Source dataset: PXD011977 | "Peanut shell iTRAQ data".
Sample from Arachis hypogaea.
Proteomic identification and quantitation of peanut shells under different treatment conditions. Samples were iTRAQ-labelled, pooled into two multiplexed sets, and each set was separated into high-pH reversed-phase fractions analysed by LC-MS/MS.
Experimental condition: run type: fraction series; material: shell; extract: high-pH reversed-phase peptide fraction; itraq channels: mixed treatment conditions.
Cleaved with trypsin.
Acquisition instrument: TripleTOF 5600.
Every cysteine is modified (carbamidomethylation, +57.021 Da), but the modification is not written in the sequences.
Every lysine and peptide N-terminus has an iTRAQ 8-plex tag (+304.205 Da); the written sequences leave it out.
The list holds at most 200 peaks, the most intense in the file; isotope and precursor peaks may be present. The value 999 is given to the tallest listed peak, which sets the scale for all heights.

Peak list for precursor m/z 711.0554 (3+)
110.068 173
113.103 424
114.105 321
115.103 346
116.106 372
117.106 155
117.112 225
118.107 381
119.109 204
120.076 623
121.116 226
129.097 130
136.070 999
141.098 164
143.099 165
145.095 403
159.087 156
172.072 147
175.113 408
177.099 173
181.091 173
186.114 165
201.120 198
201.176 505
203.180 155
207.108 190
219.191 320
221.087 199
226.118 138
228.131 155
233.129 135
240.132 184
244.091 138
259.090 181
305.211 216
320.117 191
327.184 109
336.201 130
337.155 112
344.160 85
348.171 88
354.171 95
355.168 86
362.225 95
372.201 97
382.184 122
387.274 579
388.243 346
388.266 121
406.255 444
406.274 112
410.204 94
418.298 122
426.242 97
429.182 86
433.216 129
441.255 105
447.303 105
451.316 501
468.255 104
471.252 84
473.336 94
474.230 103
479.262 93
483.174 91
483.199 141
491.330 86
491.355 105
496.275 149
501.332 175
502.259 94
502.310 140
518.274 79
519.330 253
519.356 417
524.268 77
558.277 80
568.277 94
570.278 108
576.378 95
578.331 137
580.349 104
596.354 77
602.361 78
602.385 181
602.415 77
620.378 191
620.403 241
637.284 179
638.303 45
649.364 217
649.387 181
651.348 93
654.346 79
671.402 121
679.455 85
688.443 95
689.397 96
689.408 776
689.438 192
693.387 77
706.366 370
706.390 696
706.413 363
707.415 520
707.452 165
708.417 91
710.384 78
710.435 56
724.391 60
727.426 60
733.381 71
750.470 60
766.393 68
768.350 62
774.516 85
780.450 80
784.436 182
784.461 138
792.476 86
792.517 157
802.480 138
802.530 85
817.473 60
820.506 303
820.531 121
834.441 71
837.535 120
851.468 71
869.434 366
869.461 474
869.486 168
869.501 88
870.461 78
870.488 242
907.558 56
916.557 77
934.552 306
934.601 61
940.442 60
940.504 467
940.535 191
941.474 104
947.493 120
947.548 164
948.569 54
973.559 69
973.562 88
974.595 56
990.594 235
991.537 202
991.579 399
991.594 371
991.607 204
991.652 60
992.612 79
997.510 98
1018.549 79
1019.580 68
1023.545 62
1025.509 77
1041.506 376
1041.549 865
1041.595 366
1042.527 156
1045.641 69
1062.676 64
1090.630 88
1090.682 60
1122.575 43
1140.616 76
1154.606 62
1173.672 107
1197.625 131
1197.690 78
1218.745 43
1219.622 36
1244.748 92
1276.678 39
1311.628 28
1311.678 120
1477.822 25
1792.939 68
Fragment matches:
1041.549,y9
689.408,b4-H2O
706.390,y6
387.274,y3
707.415,b4
869.461,y7
940.504,y8
406.255,b1
113.103,tag reporter
519.356,b2
991.579,b7
118.107,tag reporter
116.106,tag reporter
115.103,tag reporter
114.105,tag reporter
934.552,b6
820.506,b5
620.403,b3
121.116,tag reporter
117.112,tag reporter
649.364,y5
119.109,tag reporter
602.385,b3-H2O
501.332,b2-H2O
792.517,a5
117.106,tag reporter
502.310,y4
1197.625,y11
1311.678,y12
1173.672,b9-H2O
491.355,a2
708.417,b4 iso1
973.562,b7-H2O
1090.630,b8
870.461,y7 iso1
916.557,b6-H2O
1140.616,y10
1023.545,y9-H2O
Proposed sequence: TLTSLNGVTAYGFDLVR
Match probability: 99%
PTMs: only the fixed ones | Elemental formula: C89[13C]7H155N24[15N]O29 | Cleavages seen: 14 of 16 | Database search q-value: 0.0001 | Neutral mass: 2130.144 Da | Residues the ladder does not order: L15-R17